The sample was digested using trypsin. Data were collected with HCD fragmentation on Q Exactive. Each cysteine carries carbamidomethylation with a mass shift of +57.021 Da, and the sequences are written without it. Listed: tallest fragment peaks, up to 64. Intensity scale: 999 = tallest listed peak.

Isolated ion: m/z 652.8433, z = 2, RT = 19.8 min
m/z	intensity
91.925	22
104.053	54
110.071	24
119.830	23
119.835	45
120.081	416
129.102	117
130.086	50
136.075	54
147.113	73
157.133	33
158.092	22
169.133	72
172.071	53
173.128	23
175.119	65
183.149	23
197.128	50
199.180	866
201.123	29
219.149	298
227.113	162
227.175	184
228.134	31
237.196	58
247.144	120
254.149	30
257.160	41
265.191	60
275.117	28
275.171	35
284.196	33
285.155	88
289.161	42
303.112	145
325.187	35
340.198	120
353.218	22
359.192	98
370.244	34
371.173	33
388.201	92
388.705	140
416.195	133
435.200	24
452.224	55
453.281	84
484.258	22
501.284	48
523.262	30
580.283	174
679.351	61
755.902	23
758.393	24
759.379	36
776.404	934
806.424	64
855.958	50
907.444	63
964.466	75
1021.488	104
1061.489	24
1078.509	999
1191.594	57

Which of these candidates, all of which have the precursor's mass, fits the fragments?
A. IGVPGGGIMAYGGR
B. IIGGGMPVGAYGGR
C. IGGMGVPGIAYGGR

B (IIGGGMPVGAYGGR). Matches (b and y ions) = 5 for A, 15 for B and 7 for C.

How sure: 99%
Assignments: 104.053 (immonium M), 136.075 (immonium Y), 158.092 (y1-NH3), 169.133 (int PV-CO), 172.071 (int GGG), 175.119 (y1), 197.128 (int PV), 199.180 (a2), 227.175 (b2), 228.134 (int IGG), 254.149 (int PVG), 284.196 (b3), 285.155 (int IGGG), 289.161 (y3), 303.112 (int GGGM), 325.187 (int PVGA), 388.705 (y8++), 435.200 (y4-NH3), 452.224 (y4), 523.262 (y5), 580.283 (y6), 679.351 (y7), 759.379 (y8-NH3), 776.404 (y8), 907.444 (y9), 964.466 (y10), 1021.488 (y11), 1061.489 (y12-NH3), 1078.509 (y12), 1191.594 (y13)